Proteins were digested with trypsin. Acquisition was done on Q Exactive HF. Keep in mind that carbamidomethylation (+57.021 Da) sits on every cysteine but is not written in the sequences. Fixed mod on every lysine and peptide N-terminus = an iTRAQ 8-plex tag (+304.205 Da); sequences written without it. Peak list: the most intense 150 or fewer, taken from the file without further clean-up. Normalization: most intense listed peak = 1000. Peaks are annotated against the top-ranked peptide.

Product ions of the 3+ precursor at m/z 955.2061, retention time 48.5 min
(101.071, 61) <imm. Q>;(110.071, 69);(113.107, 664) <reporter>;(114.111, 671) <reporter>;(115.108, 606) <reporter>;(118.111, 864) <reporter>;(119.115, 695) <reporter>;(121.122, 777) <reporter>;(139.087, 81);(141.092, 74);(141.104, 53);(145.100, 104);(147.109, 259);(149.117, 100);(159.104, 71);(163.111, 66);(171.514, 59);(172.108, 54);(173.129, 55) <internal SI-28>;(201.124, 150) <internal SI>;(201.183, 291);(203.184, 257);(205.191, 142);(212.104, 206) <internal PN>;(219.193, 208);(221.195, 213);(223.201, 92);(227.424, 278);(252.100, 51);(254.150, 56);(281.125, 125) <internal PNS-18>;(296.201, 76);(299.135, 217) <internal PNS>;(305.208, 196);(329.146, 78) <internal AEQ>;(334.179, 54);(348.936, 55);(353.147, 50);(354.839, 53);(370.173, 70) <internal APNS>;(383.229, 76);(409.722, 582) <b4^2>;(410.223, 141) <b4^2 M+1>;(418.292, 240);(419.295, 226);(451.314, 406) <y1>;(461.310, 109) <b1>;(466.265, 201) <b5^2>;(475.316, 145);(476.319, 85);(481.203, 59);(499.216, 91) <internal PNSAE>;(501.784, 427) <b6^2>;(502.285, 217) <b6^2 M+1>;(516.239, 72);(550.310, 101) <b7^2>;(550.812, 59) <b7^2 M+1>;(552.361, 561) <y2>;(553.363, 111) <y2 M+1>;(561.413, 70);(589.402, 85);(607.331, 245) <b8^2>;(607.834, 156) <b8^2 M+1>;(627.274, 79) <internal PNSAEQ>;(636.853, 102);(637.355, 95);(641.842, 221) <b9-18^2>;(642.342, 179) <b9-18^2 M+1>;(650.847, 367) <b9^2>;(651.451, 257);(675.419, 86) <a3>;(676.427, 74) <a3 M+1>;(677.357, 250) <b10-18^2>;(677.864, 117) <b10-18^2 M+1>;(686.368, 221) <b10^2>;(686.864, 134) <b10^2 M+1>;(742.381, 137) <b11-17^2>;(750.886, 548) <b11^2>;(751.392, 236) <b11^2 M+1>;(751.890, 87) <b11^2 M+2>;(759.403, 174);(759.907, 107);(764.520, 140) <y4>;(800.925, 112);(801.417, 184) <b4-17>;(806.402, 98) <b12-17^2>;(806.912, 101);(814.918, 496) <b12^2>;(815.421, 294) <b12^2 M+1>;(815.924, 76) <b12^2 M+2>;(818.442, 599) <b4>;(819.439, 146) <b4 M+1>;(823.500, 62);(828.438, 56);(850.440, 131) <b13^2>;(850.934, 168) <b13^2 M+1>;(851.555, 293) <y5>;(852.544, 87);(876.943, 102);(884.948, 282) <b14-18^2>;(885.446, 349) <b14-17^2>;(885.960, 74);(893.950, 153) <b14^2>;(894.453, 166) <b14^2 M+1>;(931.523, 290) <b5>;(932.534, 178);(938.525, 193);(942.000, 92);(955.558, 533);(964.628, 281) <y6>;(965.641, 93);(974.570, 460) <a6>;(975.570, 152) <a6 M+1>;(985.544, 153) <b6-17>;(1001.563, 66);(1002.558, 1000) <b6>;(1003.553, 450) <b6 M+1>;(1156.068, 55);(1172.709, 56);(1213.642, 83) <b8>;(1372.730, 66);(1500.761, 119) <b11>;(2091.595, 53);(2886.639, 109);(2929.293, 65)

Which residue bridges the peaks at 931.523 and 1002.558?
Here the gap is 71.035, a match for alanine (A) with its residue mass of 71.037.

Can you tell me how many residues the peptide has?
It has 21 residues.

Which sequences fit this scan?
RNQDLAPNSAEQASILSLVTK, confident

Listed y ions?
y1, y2, y4, y5 and y6.

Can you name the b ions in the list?
b1, b4, b5, b6, b7, b8, b9, b10, b11, b12, b13 and b14.

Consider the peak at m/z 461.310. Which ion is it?
You are looking at b1 at m/z 461.310, which corresponds to the first residue (R), charge 1+.

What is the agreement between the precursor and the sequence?
The mass error is -2.1 ppm, as the calculated m/z is 955.2081.